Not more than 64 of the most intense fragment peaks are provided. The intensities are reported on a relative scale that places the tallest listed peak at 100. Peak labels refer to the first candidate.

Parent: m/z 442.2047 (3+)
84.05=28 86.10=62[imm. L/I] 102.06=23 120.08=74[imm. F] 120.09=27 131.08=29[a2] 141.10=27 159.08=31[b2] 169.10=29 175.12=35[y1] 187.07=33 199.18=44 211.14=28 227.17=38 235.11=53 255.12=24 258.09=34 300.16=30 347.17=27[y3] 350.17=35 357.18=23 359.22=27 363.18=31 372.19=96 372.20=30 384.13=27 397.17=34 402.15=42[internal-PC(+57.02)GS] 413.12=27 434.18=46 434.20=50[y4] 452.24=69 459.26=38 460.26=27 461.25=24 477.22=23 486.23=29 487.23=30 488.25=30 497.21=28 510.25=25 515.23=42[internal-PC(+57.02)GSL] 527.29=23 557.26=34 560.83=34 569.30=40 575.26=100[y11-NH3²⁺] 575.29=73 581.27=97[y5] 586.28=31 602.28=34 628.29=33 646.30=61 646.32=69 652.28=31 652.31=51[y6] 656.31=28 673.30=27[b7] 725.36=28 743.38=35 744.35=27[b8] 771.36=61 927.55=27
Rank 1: SAPC(+57.02)GSLAFSGDR, confident, 99%
Mods: carbamidomethylation on C4 | Formula: C54H85N17O20S | Precursor error: +3.4 ppm | Share of listed intensity explained: 28% | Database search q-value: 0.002

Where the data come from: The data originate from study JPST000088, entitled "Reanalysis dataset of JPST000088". The analysed material came from Homo sapiens. Raw data were re-searched with three search engines and a combined score under target-decoy FDR control. Runs are repeated analyses of the same fibroblast line, with no experimental groups. Proteins were subjected to digestion with trypsin. Acquisition instrument: TripleTOF 5600.